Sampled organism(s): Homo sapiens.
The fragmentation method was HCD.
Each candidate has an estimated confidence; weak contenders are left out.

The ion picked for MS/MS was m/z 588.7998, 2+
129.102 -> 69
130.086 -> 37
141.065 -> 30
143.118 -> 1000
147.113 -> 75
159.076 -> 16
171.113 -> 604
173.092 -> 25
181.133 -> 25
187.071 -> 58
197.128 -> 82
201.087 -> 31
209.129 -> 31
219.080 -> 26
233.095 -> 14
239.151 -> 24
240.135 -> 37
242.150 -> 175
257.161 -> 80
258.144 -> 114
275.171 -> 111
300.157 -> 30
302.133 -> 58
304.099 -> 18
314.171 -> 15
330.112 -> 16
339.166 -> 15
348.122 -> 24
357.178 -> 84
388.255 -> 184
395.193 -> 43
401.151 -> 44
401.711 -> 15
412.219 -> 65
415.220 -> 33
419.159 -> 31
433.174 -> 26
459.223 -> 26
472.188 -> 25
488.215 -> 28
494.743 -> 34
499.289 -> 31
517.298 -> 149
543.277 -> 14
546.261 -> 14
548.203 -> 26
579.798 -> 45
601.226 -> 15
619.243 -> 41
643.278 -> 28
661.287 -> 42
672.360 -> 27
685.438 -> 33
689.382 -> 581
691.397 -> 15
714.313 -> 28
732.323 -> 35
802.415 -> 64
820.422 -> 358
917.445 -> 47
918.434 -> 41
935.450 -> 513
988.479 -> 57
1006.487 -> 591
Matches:
1. GLADMTAELQK (0.99)
PTMs: none; Error: -0.5 ppm; Explained intensity: 88%; Bond coverage: 8 of 10; Protein's organism: Homo sapiens
Peak annotations:
129.102  y1-H2O+
130.086  y1-NH3+
143.118  a2+
147.113  y1+
159.076  int(AD-CO)
171.113  b2+
173.092  int(TA)
187.071  int(AD)
201.087  int(AE)
233.095  int(MT)
242.150  b3+
257.161  y2-H2O+
258.144  y2-NH3+
275.171  y2+
300.157  int(LAD)
302.133  int(TAE)
314.171  int(AEL)
330.112  int(DMT-H2O)
339.166  b4-H2O+
348.122  int(DMT)
357.178  b4+
388.255  y3+
401.711  y7-H2O++
415.220  int(TAEL)
419.159  int(ADMT)
433.174  int(MTAE)
459.223  y8-H2O++
488.215  b5+
494.743  y9-H2O++
499.289  y4-H2O+
517.298  y4+
579.798  precursor-H2O++
672.360  y6-NH3+
689.382  y6+
802.415  y7-H2O+
820.422  y7+
917.445  y8-H2O+
935.450  y8+
988.479  y9-H2O+
1006.487  y9+